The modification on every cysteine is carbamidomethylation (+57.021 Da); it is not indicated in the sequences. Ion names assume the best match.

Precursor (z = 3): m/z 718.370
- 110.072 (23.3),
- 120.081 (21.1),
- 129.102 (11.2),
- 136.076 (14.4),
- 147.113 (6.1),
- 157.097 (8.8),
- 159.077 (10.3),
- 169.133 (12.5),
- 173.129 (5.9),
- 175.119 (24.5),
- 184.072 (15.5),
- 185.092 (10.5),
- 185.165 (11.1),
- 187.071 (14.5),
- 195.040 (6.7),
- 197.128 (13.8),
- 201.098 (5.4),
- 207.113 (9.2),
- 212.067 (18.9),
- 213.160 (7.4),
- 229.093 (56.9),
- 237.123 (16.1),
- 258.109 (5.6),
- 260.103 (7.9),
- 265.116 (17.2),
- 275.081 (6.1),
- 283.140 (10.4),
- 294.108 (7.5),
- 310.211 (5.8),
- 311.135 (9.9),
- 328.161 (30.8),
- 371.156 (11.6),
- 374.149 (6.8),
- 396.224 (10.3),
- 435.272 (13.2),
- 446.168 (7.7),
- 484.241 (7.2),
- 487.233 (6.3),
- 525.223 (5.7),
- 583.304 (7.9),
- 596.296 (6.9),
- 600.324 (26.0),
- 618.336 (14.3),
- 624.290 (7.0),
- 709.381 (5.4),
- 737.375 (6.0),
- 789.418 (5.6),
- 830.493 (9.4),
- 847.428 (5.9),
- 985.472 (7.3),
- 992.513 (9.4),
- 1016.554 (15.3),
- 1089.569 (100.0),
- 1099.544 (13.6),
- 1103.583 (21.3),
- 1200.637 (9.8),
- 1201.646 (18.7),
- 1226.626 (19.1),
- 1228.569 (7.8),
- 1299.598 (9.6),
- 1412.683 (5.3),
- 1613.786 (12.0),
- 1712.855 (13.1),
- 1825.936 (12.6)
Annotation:
ion	m/z
immonium H	110.072
immonium F	120.081
y_1	175.119
int VI-CO	185.165
a_2	201.098
b_2-NH3	212.067
int VI	213.160
b_2	229.093
int NC	275.081
b_3-NH3	311.135
b_3	328.161
int VNC	374.149
y_3	435.272
int IVNC	487.233
int NCLH	525.223
y_7-NH3	847.428
y_9	992.513
y_10	1089.569
y_11	1226.626
y_14	1613.786
y_15	1712.855
y_16	1825.936
Plausible peptides: {"NNVIVNCLHPGAVNTDIFR": "99%"}
Monoisotopic mass: 2152.0848 Da; Share of listed intensity explained: 49%; Backbone bonds with an ion: 9 of 18

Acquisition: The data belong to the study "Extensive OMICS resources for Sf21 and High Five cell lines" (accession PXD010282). Organisms in this study: Spodoptera frugiperda and Trichoplusia ni. Recorded for this sample: strain: Sf21; material: cells; extract: tryptic peptides, high pH reversed-phase prefractionated; method: MaxQuant Andromeda peak list, HCD FTMS. Protease: trypsin. These are deconvoluted peaks, so an ion of higher charge, the precursor included, can appear at its 1+ m/z.